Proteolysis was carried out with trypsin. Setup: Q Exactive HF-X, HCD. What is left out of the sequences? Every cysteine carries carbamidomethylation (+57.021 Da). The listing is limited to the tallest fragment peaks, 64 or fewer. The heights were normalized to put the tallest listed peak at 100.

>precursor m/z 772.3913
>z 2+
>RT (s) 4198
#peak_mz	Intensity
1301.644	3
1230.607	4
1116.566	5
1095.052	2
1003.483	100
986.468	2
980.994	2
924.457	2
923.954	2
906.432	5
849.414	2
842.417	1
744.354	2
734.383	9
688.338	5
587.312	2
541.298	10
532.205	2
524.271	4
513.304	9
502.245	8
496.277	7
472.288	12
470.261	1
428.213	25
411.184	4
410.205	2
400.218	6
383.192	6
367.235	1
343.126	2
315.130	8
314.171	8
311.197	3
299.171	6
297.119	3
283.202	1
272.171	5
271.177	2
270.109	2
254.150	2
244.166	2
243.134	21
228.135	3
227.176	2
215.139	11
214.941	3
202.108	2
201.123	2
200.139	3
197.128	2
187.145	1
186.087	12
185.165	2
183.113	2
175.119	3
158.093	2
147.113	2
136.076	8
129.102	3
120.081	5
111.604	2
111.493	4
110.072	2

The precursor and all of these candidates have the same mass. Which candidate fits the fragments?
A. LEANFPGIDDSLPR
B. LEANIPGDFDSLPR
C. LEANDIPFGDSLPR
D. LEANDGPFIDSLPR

The answer is B, LEANIPGDFDSLPR. Totals of matched b and y ions: 10 for A, 16 for B, 10 for C and 10 for D.

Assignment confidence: 99%
Assignments: 120.08 = imm. F, 158.09 = y1-NH3, 175.12 = y1, 183.11 = int. SL-H2O, 186.09 = int. AN, 200.14 = int. NI-CO, 201.12 = int. SL, 215.14 = a2, 228.14 = int. NI, 243.13 = b2, 270.11 = int. PGD, 272.17 = y2, 297.12 = int. EAN-H2O, 299.17 = int. ANI, 314.17 = b3, 315.13 = int. EAN, 383.19 = int. IPGD, 400.22 = a4, 410.21 = b4-H2O, 411.18 = b4-NH3, 428.21 = b4, 472.29 = y4, 502.25 = y9²⁺, 513.30 = a5, 524.27 = b5-NH3, 532.21 = int. PGDFD, 541.30 = b5, 587.31 = y5, 734.38 = y6, 849.41 = y7, 906.43 = y8, 1003.48 = y9, 1116.57 = y10, 1230.61 = y11, 1301.64 = y12